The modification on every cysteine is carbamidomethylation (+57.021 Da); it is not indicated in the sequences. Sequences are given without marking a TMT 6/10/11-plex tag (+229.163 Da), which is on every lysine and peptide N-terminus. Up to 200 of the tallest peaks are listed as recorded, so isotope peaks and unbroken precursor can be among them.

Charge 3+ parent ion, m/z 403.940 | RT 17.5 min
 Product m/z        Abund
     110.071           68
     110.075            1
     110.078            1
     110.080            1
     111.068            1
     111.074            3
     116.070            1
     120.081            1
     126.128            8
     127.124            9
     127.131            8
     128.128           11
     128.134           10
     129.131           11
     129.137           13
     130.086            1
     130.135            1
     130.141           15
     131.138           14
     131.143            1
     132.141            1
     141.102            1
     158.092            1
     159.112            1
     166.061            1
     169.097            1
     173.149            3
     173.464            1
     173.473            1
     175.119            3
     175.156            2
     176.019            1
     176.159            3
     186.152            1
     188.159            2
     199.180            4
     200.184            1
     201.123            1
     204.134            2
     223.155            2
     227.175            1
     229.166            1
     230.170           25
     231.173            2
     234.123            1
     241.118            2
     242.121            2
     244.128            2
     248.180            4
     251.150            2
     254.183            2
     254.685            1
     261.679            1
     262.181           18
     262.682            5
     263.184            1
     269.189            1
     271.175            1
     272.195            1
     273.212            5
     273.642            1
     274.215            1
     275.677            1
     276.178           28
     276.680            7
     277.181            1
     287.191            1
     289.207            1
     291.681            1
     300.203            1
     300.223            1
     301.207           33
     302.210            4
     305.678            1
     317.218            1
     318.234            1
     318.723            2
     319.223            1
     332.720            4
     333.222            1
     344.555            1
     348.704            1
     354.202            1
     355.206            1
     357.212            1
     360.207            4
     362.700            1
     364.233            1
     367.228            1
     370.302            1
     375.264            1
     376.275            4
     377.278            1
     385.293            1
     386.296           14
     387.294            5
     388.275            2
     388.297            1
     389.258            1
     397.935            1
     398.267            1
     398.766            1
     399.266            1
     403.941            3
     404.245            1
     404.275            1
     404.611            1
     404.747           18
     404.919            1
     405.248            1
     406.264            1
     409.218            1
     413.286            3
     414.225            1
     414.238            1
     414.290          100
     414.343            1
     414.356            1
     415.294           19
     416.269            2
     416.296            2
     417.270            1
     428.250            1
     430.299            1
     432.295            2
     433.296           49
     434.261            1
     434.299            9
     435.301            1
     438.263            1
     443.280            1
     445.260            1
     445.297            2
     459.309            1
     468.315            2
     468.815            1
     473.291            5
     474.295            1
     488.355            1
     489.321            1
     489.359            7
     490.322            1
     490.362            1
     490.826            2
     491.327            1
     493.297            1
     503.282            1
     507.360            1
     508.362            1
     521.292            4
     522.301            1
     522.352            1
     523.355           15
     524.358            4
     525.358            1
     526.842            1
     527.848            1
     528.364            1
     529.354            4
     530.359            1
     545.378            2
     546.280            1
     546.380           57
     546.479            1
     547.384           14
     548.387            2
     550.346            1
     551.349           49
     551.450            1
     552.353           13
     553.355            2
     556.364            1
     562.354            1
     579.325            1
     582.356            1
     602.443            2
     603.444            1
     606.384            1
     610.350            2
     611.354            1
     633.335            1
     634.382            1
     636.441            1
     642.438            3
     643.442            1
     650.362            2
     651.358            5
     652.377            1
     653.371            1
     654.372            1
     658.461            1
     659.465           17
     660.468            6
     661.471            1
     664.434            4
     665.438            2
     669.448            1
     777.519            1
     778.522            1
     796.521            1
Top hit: IAHLLGK
Est. probability: 0.40
Next best: IHALLGK, 0.35
Neutral mass: 1208.798 Da
Labelled peaks (top candidate):
110.071	imm. H
126.128	reporter ion
127.124	reporter ion
127.131	reporter ion
128.128	reporter ion
128.134	reporter ion
129.131	reporter ion
129.137	reporter ion
130.135	reporter ion
130.141	reporter ion
131.138	reporter ion
131.143	reporter ion
132.141	reporter ion 13C
199.180	int. LL-CO
200.184	int. LL-CO 13C
223.155	int. HL-CO
227.175	int. LL
230.170	whole tag
231.173	whole tag 13C
251.150	int. HL
276.178	b(3)^2+
276.680	b(3)^2+ 13C
277.181	b(3)^2+ 13C2
332.720	b(4)^2+
333.222	b(4)^2+ 13C
364.233	int. HLL
376.275	y(1)
377.278	y(1) 13C
386.296	a(2)
389.258	b(5)^2+
397.935	p-H2O^3+
398.267	p-NH3^3+
398.766	y(5)^2+
399.266	y(5)^2+ 13C
403.941	p^3+
404.275	p^3+ 13C
404.611	p^3+ 13C2
414.290	b(2)
415.294	b(2) 13C
416.269	y(2)-NH3
416.296	b(2) 13C2
417.270	y(2)-NH3 13C
433.296	y(2)
434.299	y(2) 13C
435.301	y(2) 13C2
523.355	a(3)
524.358	a(3) 13C
525.358	a(3) 13C2
529.354	y(3)-NH3
530.359	y(3)-NH3 13C
546.380	y(3)
547.384	y(3) 13C
548.387	y(3) 13C2
551.349	b(3)
552.353	b(3) 13C
553.355	b(3) 13C2
636.441	a(4)
642.438	y(4)-NH3
643.442	y(4)-NH3 13C
659.465	y(4)
660.468	y(4) 13C
661.471	y(4) 13C2
664.434	b(4)
665.438	b(4) 13C
777.519	b(5)
778.522	b(5) 13C
796.521	y(5)

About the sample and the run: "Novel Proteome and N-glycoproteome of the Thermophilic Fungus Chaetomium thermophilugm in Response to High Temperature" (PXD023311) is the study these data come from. The sample material stems from Thermochaetoides thermophila. Recorded for this sample: strain: CGMCC 3.17990; material: mycelium; medium: CCM medium; time: 3 days growth; temperature: 30, 50 and 55 °C mixed in one TMT set; fraction: 9. Digested with trypsin. Fragment spectra were generated by HCD and measured on Q Exactive Plus.